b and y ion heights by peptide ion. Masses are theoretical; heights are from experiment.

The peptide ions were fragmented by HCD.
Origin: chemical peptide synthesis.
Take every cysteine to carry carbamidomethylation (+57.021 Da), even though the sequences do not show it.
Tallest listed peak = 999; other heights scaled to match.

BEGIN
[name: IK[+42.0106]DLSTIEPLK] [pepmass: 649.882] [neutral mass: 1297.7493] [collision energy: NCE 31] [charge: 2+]
* 147.113 / 110 y1
* 260.197 / 20 y2
* 284.197 / 380 b2
* 357.250 / 509 y3
* 399.224 / 320 b3
* 486.292 / 100 y4
* 512.308 / 60 b4
* 593.340 / 150 y10^2
* 599.376 / 50 y5
* 700.424 / 90 y6
* 787.456 / 280 y7
* 900.540 / 200 y8
* 1015.567 / 999 y9
* 1185.672 / 160 y10
END

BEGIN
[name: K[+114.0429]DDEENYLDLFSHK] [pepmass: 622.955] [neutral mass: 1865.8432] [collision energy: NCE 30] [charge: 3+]
* 147.113 / 50 y1
* 284.172 / 150 y2
* 316.182 / 60 y5^2
* 358.172 / 60 b2
* 366.146 / 20 b5^2
* 371.204 / 210 y3
* 373.695 / 70 y6^2
* 423.167 / 50 b6^2
* 430.237 / 110 y7^2
* 473.199 / 60 b3
* 504.699 / 70 b7^2
* 511.769 / 60 y8^2
* 518.272 / 300 y4
* 568.790 / 20 y9^2
* 602.242 / 120 b4
* 618.754 / 20 b9^2
* 631.356 / 290 y5
* 731.284 / 220 b5
* 746.383 / 999 y6
* 755.346 / 40 y12^2
* 812.860 / 40 y13^2
* 845.327 / 539 b6
* 859.467 / 410 y7
* 1008.391 / 270 b7
* 1022.531 / 70 y8
* 1136.573 / 20 y9
* 1236.501 / 40 b9
END

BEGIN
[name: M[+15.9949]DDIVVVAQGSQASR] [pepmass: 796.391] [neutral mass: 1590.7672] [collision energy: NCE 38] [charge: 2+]
* 175.119 / 130 y1
* 262.151 / 40 y2
* 263.070 / 490 b2
* 333.188 / 40 y3
* 378.097 / 999 b3
* 461.247 / 30 y4
* 491.181 / 270 b4
* 548.279 / 60 y5
* 590.249 / 120 b5
* 605.300 / 210 y6
* 689.317 / 40 b6
* 733.359 / 170 y7
* 804.396 / 500 y8
* 903.464 / 589 y9
* 1002.533 / 649 y10
* 1101.601 / 470 y11
* 1214.685 / 50 y12
* 1329.712 / 30 y13
END

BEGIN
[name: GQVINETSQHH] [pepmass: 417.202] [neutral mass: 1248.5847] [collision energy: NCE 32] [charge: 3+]
* 156.077 / 539 y1
* 186.087 / 999 b2
* 285.156 / 180 b3
* 293.136 / 270 y2
* 426.683 / 120 y7^2
* 508.226 / 480 y4
* 609.274 / 460 y5
* 738.317 / 210 y6
* 852.359 / 500 y7
END

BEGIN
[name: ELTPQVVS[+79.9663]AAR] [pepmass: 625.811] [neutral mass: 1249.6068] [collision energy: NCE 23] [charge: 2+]
* 175.119 / 30 y1
* 243.134 / 130 b2
* 246.156 / 10 y2
* 317.193 / 20 y3
* 344.182 / 190 b3
* 454.223 / 999 y8^2
* 484.192 / 110 y4
* 504.747 / 320 y9^2
* 668.361 / 30 b6
* 682.328 / 60 y6
* 767.430 / 20 b7
* 907.440 / 559 y8
* 1008.487 / 100 y9
END

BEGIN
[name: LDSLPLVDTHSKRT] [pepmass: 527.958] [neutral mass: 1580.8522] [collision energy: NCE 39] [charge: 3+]
* 120.066 / 40 y1
* 229.118 / 889 b2
* 276.167 / 90 y2
* 314.680 / 120 y5^2
* 316.150 / 500 b3
* 365.204 / 190 y6^2
* 404.262 / 90 y3
* 422.717 / 150 y7^2
* 429.234 / 20 b4
* 472.251 / 380 y8^2
* 491.294 / 300 y4
* 526.287 / 30 b5
* 528.793 / 290 y9^2
* 577.320 / 999 y10^2
* 628.353 / 320 y5
* 633.862 / 40 y11^2
* 677.378 / 20 y12^2
* 729.400 / 539 y6
* 734.891 / 20 y13^2
* 844.427 / 609 y7
* 943.496 / 569 y8
* 1056.580 / 220 y9
* 1153.632 / 300 y10
END

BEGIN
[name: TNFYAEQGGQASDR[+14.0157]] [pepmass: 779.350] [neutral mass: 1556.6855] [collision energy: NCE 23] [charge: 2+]
* 189.135 / 100 y1
* 216.098 / 460 b2
* 304.162 / 90 y2
* 363.166 / 649 b3
* 391.194 / 210 y3
* 462.231 / 230 y4
* 516.739 / 30 y10^2
* 526.230 / 240 b4
* 590.289 / 70 y5
* 597.267 / 250 b5
* 598.271 / 150 y11^2
* 647.311 / 250 y6
* 671.805 / 589 y12^2
* 704.332 / 949 y7
* 726.309 / 190 b6
* 728.826 / 20 y13^2
* 832.391 / 689 y8
* 854.368 / 210 b7
* 911.389 / 100 b8
* 961.433 / 759 y9
* 1032.470 / 999 y10
* 1096.469 / 90 b10
* 1167.506 / 70 b11
* 1195.534 / 659 y11
* 1342.602 / 190 y12
END

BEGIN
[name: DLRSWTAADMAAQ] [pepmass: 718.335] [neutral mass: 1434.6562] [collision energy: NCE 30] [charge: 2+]
* 147.076 / 999 y1
* 218.114 / 699 y2
* 229.118 / 10 b2
* 289.151 / 100 y3
* 385.219 / 50 b3
* 415.711 / 50 b7^2
* 420.191 / 30 y4
* 451.230 / 60 b8^2
* 472.251 / 20 b4
* 508.743 / 320 b9^2
* 535.218 / 10 y5
* 609.782 / 40 b11^2
* 658.331 / 80 b5
* 677.292 / 10 y7
* 759.378 / 100 b6
* 830.416 / 100 b7
* 901.453 / 170 b8
* 1016.480 / 759 b9
* 1147.520 / 250 b10
* 1218.557 / 430 b11
* 1289.594 / 430 b12
END

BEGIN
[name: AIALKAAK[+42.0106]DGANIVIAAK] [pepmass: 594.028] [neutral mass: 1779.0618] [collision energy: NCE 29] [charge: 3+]
* 147.113 / 150 y1
* 185.128 / 370 b2
* 218.150 / 90 y2
* 256.166 / 130 b3
* 289.187 / 220 y3
* 402.271 / 170 y4
* 491.290 / 20 b10^2
* 501.340 / 240 y5
* 568.382 / 30 b6
* 571.332 / 20 y11^2
* 583.830 / 30 b12^2
* 614.424 / 70 y6
* 639.419 / 20 b7
* 640.372 / 120 b13^2
* 706.417 / 170 y14^2
* 728.466 / 170 y7
* 762.959 / 150 y15^2
* 798.478 / 999 y16^2
* 799.504 / 100 y8
* 856.525 / 120 y9
* 971.552 / 140 y10
* 981.573 / 30 b10
* 1166.653 / 30 b12
* 1212.695 / 70 y12
* 1283.732 / 70 y13
END

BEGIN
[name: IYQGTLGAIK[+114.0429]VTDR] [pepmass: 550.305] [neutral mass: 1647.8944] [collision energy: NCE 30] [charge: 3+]
* 175.119 / 300 y1
* 277.155 / 410 b2
* 290.146 / 150 y2
* 366.704 / 260 y5^2
* 391.194 / 490 y3
* 405.213 / 60 b3
* 423.246 / 270 y6^2
* 458.764 / 100 y7^2
* 487.275 / 160 y8^2
* 490.262 / 799 y4
* 543.817 / 180 y9^2
* 563.282 / 50 b5
* 594.341 / 100 y10^2
* 622.852 / 300 y11^2
* 629.861 / 50 b11^2
* 676.366 / 20 b6
* 686.881 / 220 y12^2
* 732.400 / 999 y5
* 733.388 / 320 b7
* 737.899 / 30 b13^2
* 768.412 / 320 y13^2
* 804.425 / 90 b8
* 845.484 / 559 y6
* 916.521 / 320 y7
* 917.509 / 110 b9
* 973.543 / 989 y8
* 1086.627 / 260 y9
* 1187.674 / 60 y10
* 1244.696 / 210 y11
END

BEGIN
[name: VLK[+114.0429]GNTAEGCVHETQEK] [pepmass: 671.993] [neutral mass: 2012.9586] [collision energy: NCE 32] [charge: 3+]
* 147.113 / 180 y1
* 213.160 / 180 b2
* 276.155 / 100 y2
* 386.185 / 190 y6^2
* 435.719 / 60 y7^2
* 455.298 / 519 b3
* 505.262 / 220 y4
* 544.245 / 200 y9^2
* 608.767 / 150 y10^2
* 634.304 / 390 y5
* 644.285 / 210 y11^2
* 694.809 / 260 y12^2
* 751.831 / 110 y13^2
* 771.363 / 769 y6
* 780.341 / 999 y14^2
* 870.432 / 200 y7
* 901.410 / 639 y15^2
* 957.952 / 90 y16^2
* 1030.462 / 90 y8
* 1087.484 / 490 y9
* 1216.526 / 340 y10
* 1287.563 / 160 y11
* 1388.611 / 70 y12
END